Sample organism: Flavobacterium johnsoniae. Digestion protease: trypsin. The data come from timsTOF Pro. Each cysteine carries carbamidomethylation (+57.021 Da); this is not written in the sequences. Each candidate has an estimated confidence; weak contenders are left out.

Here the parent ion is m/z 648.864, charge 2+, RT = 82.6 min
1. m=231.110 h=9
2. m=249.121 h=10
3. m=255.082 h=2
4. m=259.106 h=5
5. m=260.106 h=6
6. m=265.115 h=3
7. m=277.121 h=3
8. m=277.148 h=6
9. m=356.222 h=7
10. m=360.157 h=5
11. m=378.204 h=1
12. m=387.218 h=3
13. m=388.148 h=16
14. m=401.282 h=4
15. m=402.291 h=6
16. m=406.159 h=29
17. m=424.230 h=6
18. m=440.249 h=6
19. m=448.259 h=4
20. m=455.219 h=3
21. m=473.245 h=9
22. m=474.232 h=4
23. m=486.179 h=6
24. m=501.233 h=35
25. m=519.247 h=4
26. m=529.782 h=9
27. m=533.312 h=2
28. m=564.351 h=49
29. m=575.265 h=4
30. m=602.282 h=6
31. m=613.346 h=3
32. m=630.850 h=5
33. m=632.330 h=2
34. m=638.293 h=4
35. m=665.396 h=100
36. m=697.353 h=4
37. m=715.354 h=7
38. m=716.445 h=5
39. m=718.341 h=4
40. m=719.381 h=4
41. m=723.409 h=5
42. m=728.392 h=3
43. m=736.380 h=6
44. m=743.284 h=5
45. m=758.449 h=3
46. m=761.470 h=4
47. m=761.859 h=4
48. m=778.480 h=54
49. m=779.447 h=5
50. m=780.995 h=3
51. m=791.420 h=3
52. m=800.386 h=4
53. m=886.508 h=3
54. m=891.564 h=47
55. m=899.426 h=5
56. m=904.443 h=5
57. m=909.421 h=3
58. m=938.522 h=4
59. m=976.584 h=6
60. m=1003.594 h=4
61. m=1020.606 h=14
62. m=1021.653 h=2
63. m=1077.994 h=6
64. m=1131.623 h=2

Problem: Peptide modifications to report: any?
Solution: Negative.

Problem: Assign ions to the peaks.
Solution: 401.282 y3 | 564.351 y4 | 665.396 y5 | 778.480 y6 | 891.564 y7 | 1020.606 y8 | 277.121 b2 | 406.159 b3 | 519.247 b4 | 632.330 b5 | 1003.594 y8-NH3 | 259.106 b2-H2O | 388.148 b3-H2O | 501.233 b4-H2O | 715.354 b6-H2O | 249.121 a2 | 265.115 int TY | 378.204 int LTY

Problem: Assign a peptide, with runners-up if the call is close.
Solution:
1) EFELLTYLIR: 99%

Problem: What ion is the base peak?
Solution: The ion observed at m/z 665.396 is y5. It represents the last 5 residues (TYLIR), charge 1+.

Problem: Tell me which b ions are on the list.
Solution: b2, b3, b4 and b5.

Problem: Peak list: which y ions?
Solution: y3, y4, y5, y6, y7 and y8.

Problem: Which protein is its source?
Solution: DNA-binding response regulator, OmpR family, contains REC and winged-helix (WHTH) domain (SAMN05444388_110106, A0A1M5SRH5), residues 152 to 161.